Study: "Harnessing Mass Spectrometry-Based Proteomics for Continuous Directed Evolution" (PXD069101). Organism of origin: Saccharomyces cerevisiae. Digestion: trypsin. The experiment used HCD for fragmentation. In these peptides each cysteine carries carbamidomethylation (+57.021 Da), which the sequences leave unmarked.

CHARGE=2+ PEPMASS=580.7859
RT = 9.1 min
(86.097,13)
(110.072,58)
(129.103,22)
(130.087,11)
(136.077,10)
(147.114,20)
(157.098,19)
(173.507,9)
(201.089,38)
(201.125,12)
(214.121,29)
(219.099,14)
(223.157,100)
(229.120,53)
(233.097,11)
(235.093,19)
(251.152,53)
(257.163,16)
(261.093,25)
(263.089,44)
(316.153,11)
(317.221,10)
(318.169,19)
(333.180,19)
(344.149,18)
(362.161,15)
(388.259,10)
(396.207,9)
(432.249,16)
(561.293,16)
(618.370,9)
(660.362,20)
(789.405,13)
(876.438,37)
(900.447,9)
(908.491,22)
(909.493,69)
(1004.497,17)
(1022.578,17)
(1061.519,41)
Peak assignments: 86.10 [imm. L/I]
Rank 1: ALNENEDISR
Confidence in the match: about even
Observed mass: 1159.557 Da